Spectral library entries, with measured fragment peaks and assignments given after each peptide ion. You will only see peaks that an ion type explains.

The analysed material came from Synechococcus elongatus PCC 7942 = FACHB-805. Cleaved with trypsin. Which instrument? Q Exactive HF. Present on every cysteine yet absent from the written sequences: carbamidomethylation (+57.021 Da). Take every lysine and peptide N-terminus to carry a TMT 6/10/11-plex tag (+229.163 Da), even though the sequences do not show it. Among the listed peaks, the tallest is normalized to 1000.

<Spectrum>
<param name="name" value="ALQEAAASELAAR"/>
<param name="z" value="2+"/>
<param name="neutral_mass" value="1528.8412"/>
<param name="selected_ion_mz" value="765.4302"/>
<mz_values>112.087 158.093 175.119 229.130 230.170 246.156 273.212 300.167 301.207 386.297 414.292 430.277 514.355 542.350 643.398 671.392 717.390 742.431 756.918 788.427 813.468 859.464 884.505 971.542 988.506 1082.570 1099.538 1100.582 1116.565 1229.649</mz_values>
<intensity_values>107 224 749 94 1000 49 243 64 502 93 246 217 47 161 64 215 75 181 60 87 181 209 116 66 134 51 50 136 170 174</intensity_values>
<annotation>"Imm-R-NH3" "y1-NH3" "y1" "y2-NH3" "intact tag" "y2" "a1" "y3-NH3" "b1" "a2" "b2" "y4" "a3" "b3" "a4" "b4" "y7" "b5" "prec-NH3²⁺" "y8" "b6" "y9" "b7" "b8" "y10" "b9-H2O" "y11-NH3" "b9" "y11" "y12"</annotation>
</Spectrum>
ID confidence: high, 99%

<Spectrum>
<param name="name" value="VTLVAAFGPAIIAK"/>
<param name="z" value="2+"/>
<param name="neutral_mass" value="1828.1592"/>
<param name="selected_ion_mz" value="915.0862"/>
<mz_values>120.081 226.119 230.170 301.244 329.239 376.276 430.286 447.313 543.370 560.397 642.439 713.476 784.512 841.572 898.590</mz_values>
<intensity_values>166 86 1000 102 165 384 202 172 214 104 171 169 117 58 80</intensity_values>
<annotation>"Imm-F" "int GPA" "intact tag" "a1" "b1" "y1" "b2" "y2" "b3" "y3" "b4" "b5" "b6" "y6" "y7"</annotation>
</Spectrum>
ID confidence: high, 99%

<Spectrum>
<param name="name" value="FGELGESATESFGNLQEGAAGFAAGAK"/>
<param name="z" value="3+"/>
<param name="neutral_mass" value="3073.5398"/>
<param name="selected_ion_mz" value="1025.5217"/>
<mz_values>120.081 172.072 207.113 230.170 235.108 242.150 258.109 276.135 285.156 315.130 319.141 376.276 377.239 447.313 504.335 563.303 575.372 646.409 676.387 733.408 793.477 834.456 850.499 862.451 921.538 931.474 949.483 1002.509 1020.521 1049.595 1103.556 1121.568 1178.639 1232.603 1250.612 1306.698 1319.633 1337.643 1484.711 1541.734 1655.777</mz_values>
<intensity_values>567 84 105 951 109 116 174 78 111 90 94 819 114 318 1000 341 740 639 326 170 226 108 756 536 398 93 304 121 406 366 92 241 179 101 370 95 182 257 95 81 144</intensity_values>
<annotation>"Imm-F" "int GN" "int SF-CO" "intact tag" "int SF" "int LQ" "int QE" "int AGF" "int GNL" "int QEG" "int FGN" "y1" "b1" "y2" "y3" "b3" "y4" "y5" "b4" "b5" "y6" "a6" "y7" "b6" "y8" "b7-H2O" "b7" "b8-H2O" "b8" "y10" "b9-H2O" "b9" "y11" "b10-H2O" "b10" "y12" "b11-H2O" "b11" "b12" "b13" "b14"</annotation>
</Spectrum>
ID confidence: high, 99%

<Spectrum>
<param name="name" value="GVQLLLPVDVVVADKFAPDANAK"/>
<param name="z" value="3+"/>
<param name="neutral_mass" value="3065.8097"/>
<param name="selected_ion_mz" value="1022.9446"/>
<mz_values>120.081 169.134 197.129 211.144 230.170 242.150 287.192 312.155 355.234 358.265 376.276 386.260 411.224 447.313 486.324 510.293 514.319 561.356 576.371 599.408 627.403 632.393 710.422 712.492 740.487 767.936 803.454 825.576 844.473 852.988 853.571 915.510 952.057 1003.127 1062.581 1076.663 1107.631 1112.179 1164.174 1164.730 1218.220 1419.835 1534.862 1605.903 1647.994 1704.969</mz_values>
<intensity_values>40 57 46 59 1000 57 189 300 51 209 335 297 145 152 78 76 577 100 49 163 730 445 380 115 988 40 53 64 503 56 859 214 71 57 135 72 194 59 49 104 43 71 41 74 43 50</intensity_values>
<annotation>"Imm-F" "int PV-CO" "int PV" "int LP" "intact tag" "int QL" "b1" "int PVD" "int QLL" "a2" "y1" "b2" "int PVDV" "y2" "a3" "int PVDVV" "b3" "y3" "int KFA" "a4" "b4" "y4" "y9²⁺" "a5" "b5" "y10²⁺" "y11²⁺" "a6" "y6" "y12²⁺" "b6" "y7" "y14²⁺" "b15²⁺" "y8" "b16²⁺" "y17²⁺" "b17²⁺" "y18²⁺" "b9" "b19²⁺" "y9" "y10" "y11" "b14" "y12"</annotation>
</Spectrum>
ID confidence: high, 99%

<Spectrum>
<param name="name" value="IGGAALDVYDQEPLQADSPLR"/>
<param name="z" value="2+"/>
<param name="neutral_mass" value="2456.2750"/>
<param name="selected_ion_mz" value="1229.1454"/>
<mz_values>112.087 136.076 158.093 175.119 183.149 185.092 211.144 230.170 315.260 339.203 343.254 368.229 385.256 400.276 454.278 455.261 457.297 472.288 500.340 525.267 528.335 571.377 587.315 599.372 658.353 684.461 712.456 827.483 926.551 996.548 1089.615 1204.643 1220.639 1236.627 1253.650 1332.702 1368.678 1461.743 1462.745 1531.738 1532.741 1630.809 1631.812 1745.837 1746.838 2115.039 2116.044</mz_values>
<intensity_values>43 126 52 320 85 41 91 1000 328 78 344 125 121 144 41 68 188 992 152 49 302 88 52 348 54 44 148 577 141 281 57 175 48 108 200 43 49 91 93 62 78 109 150 43 64 40 90</intensity_values>
<annotation>"Imm-R-NH3" "Imm-Y" "y1-NH3" "y1" "int PL-CO" "int SP" "int PL" "intact tag" "a1" "int PLQ" "b1" "y3-NH3" "y3" "b2" "y4-H2O" "y4-NH3" "b3" "y4" "a4" "int PLQAD" "b4" "a5" "y5" "b5" "y6" "a6" "b6" "b7" "b8" "y9" "b9" "b10" "prec-NH3²⁺" "y11-NH3" "y11" "b11" "y12" "b12" "b12 isotope" "y13" "y13 isotope" "y14" "y14 isotope" "y15" "y15 isotope" "y20" "y20 isotope"</annotation>
</Spectrum>
ID confidence: high, 99%

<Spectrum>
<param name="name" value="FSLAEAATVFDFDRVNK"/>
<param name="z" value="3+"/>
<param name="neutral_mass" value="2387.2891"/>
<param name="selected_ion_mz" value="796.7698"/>
<mz_values>120.081 230.170 349.244 373.248 376.276 377.239 464.271 490.319 504.296 577.355 589.389 648.392 745.489 777.435 848.472 919.510</mz_values>
<intensity_values>279 1000 118 227 251 155 173 140 266 127 86 119 73 220 133 94</intensity_values>
<annotation>"Imm-F" "intact tag" "a1" "y4²⁺" "y1" "b1" "b2" "y2" "y6²⁺" "b3" "y3" "b4" "y4" "b5" "b6" "b7"</annotation>
</Spectrum>
ID confidence: high, 99%